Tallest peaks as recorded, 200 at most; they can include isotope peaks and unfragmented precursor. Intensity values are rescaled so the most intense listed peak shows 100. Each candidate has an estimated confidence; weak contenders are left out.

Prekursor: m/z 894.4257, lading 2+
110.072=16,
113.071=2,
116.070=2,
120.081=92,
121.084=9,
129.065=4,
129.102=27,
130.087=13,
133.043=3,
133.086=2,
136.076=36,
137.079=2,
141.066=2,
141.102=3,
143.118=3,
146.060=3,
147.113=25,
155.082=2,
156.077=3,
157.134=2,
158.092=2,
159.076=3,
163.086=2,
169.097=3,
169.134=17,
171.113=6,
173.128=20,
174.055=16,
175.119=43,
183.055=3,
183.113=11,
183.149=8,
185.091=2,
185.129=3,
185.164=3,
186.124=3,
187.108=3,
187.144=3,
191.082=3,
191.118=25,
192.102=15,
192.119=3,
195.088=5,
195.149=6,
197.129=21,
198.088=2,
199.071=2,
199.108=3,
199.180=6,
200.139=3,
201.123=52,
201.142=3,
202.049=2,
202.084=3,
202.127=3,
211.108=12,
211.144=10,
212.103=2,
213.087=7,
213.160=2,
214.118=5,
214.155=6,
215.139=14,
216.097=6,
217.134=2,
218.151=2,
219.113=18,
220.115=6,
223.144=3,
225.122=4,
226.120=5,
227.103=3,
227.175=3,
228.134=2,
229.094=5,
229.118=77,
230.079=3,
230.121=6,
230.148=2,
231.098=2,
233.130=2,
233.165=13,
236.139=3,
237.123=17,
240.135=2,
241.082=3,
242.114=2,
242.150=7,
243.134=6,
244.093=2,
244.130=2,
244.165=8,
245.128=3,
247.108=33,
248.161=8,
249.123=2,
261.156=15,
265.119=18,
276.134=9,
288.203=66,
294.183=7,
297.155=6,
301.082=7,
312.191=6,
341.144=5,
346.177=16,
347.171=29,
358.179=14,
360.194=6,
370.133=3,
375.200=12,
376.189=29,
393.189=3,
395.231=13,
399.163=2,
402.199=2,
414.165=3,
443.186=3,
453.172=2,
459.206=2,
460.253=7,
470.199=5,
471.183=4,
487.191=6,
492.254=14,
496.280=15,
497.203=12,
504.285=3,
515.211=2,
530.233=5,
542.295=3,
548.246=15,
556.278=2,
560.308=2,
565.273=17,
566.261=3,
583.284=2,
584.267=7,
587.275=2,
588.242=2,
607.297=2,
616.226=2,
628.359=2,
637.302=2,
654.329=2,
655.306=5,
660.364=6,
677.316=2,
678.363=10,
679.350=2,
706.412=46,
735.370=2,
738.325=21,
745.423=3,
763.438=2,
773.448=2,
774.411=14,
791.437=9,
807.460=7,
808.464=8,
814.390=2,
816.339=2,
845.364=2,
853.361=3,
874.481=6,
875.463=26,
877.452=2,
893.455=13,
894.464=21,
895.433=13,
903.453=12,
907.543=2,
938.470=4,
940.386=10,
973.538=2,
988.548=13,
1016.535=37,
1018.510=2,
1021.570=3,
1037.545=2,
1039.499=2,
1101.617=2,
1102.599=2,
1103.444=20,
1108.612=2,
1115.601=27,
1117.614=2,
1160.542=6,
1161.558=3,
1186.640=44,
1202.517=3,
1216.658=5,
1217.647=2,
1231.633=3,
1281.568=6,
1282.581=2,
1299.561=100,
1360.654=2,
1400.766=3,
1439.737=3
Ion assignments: y1 at 175.119 | y3 at 393.189 | y4 at 492.254 | y5 at 607.297 | y6 at 738.325 | y7 at 853.361 | y8 at 940.386 | y9 at 1103.444 | y10 at 1202.517 | y11 at 1299.561 | b2 at 229.118 | b3 at 376.189 | y1-NH3 at 158.092 | y11-H2O at 1281.568 | b2-H2O at 211.108 | b3-H2O at 358.179 | a2 at 201.123 | PVY internal at 360.194 | imm. F at 120.081 | imm. Y at 136.076 | imm. F isotope at 121.084 | imm. Y isotope at 137.079 | b2 isotope at 230.121 | y11-H2O isotope at 1282.581
Likeliest peptide: EVFIPVYSDMDVSMR, 90%
PTMs: none | Molecular formula: C79H122N18O25S2 | Precursor error: +5.5 ppm | Matched intensity: 31% | Precursor neutral mass: 1786.837 Da | Order not shown by the fragments: E1-V2, S13-M14

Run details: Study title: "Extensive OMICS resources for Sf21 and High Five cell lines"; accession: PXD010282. Organisms in this study: Spodoptera frugiperda and Trichoplusia ni. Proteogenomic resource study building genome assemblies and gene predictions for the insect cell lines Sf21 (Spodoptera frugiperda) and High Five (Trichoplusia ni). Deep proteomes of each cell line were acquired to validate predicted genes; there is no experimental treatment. The sample: strain: Sf21; material: cells; extract: tryptic peptides, high pH reversed-phase prefractionated; method: MaxQuant Andromeda peak list, HCD FTMS. Peptides were produced with trypsin as the protease. Processing: isotope clusters collapsed and converted to charge 1; other peaks left as measured.